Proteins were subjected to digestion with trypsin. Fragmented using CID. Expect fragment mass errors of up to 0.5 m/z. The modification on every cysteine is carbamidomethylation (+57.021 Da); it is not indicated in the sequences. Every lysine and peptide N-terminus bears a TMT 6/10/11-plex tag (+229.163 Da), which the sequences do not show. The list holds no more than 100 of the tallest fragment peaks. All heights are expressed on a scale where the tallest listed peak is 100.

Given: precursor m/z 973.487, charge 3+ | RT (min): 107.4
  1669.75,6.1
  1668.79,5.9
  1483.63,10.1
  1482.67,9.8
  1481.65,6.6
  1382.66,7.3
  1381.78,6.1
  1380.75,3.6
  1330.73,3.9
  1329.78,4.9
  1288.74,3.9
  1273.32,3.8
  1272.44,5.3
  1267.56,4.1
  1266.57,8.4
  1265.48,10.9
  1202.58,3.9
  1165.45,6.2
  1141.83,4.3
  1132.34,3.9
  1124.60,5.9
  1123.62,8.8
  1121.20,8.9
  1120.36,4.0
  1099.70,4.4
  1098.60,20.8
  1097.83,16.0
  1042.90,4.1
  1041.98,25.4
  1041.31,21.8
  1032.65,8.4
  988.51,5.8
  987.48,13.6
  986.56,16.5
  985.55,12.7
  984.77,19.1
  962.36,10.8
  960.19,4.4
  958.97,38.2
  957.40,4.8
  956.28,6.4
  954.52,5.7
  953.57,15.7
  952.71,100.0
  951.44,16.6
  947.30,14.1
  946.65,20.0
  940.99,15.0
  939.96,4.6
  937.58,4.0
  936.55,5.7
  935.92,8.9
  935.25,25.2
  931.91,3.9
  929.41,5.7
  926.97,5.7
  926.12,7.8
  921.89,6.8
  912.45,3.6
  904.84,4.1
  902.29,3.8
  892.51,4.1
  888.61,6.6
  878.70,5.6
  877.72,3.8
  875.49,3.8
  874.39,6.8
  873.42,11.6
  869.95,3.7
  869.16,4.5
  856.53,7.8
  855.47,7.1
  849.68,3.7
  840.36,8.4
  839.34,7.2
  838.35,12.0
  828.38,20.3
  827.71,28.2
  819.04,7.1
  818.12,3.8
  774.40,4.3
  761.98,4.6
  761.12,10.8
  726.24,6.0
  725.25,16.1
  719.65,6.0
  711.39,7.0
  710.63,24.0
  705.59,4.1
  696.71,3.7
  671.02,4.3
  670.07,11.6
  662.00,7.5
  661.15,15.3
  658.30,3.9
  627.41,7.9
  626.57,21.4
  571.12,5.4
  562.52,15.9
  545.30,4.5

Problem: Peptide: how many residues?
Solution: Residue count: 24.

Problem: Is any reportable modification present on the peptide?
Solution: Yep: oxidation on M20.

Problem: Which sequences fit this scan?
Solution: DAEISQIHQSVTDTNVILSM[+15.9949]DNSR - very high, 99%

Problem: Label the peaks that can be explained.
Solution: 725.25: y6 | 838.35: y7 | 951.44: y8 | 1265.48: y11 | 1380.75: y12 | 1481.65: y13 | 545.30: b3 | 658.30: b4 | 873.42: b6 | 986.56: b7 | 1123.62: b8 | 562.52: b8^2 | 626.57: b9^2 | 670.07: b10^2 | 827.71: b13^2 | 935.25: b15^2 | 984.77: b16^2 | 1041.31: b17^2 | 1097.83: b18^2 | 855.47: b6-H2O | 761.12: b12-H2O^2 | 726.24: y6 iso1 | 839.34: y7 iso1 | 874.39: b6 iso1 | 1124.60: b8 iso1 | 1266.57: y11 iso1

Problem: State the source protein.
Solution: Keratin, type II cytoskeletal 2 epidermal (KRT2, P35908), residues 318 to 341.

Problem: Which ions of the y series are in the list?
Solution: y6, y7, y8, y11, y12 and y13.

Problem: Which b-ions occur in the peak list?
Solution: b3, b4, b6, b7, b8, b9, b10, b13, b15, b16, b17 and b18.